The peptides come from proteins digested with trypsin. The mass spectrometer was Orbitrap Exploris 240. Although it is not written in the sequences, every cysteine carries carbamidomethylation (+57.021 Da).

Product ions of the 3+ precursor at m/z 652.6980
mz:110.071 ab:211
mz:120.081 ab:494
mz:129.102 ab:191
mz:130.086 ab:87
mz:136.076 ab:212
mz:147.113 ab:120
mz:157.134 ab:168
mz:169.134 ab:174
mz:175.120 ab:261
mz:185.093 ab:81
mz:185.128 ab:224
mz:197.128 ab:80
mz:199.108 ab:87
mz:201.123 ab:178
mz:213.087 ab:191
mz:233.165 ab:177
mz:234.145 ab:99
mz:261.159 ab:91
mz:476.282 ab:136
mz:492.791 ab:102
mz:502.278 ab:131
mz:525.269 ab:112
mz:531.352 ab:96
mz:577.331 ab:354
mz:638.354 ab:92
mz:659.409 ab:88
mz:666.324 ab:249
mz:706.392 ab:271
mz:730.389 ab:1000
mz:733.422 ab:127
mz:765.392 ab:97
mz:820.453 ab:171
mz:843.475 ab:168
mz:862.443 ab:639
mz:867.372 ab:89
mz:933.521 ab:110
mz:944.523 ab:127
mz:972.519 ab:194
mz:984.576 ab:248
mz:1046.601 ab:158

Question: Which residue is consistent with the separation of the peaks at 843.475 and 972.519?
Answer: Spacing 129.044 -> glutamate (E), residue mass 129.043.

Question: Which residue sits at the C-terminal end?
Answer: The residue is lysine (K).

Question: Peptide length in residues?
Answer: The peptide is 17 residues long.

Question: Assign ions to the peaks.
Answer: 120.081 immonium F; 129.102 y1-H2O; 130.086 y1-NH3; 147.113 y1; 234.145 y2; 492.791 y9 2+; 502.278 b4; 525.269 PDIQA internal; 531.352 y5; 638.354 PDIQAL internal; 659.409 y6; 730.389 b6; 843.475 b7; 944.523 a8; 972.519 b8; 984.576 y9

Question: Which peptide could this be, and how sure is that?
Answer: {"RFPTIDIEPDIQALLSK": "99%"}
Apparently also in the isolation window: LATPTYGDLNHLVSATMSGVTTSLR [z=4] - 175.120 y1; 185.128 b2; 476.282 y4; 577.331 y5; 733.422 y7; 820.453 y8